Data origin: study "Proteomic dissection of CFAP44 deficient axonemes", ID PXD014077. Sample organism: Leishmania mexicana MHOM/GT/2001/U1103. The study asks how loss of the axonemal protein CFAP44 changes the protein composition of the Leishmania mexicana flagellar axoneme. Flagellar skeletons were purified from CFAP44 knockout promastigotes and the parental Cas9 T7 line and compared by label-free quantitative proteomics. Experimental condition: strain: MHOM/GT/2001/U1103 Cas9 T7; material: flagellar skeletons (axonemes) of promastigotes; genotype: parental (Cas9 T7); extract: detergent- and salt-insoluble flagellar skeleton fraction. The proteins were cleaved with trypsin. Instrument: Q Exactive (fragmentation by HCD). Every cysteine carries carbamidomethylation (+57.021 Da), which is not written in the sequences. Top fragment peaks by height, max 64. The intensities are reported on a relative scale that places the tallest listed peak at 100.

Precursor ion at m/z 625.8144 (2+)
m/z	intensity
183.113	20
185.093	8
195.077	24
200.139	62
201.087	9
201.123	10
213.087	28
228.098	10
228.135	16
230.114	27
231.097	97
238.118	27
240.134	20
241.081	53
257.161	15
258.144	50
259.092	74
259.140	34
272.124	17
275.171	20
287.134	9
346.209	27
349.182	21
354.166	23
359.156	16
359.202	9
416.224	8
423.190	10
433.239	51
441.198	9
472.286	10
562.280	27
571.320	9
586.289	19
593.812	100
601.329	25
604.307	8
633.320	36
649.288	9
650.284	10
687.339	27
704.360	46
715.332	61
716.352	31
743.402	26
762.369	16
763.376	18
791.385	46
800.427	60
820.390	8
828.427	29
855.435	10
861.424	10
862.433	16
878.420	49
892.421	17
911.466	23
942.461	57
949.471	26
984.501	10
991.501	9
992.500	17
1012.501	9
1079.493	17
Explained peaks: {"593.812": "precursor-64^2", "200.139": "a2", "715.332": "b6", "800.427": "a7", "259.140": "y2-17", "828.427": "b7", "687.339": "a6", "601.329": "y5-64", "586.289": "b5", "228.135": "b2", "472.286": "y4-64", "359.202": "y3-64", "1012.501": "b9-64"}
Proposed peptides: {"NLSRDEIM[Oxidation]TR": 0.90}
Mods: oxidation on M8 | Calculated monoisotopic mass: 1249.6085 Da | Error: +4.6 ppm | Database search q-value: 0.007 | Protein's organism: Leishmania mexicana | Measured neutral mass: 1249.614 Da | Order not shown by the fragments: N1-L2, S3-D5, M8-R10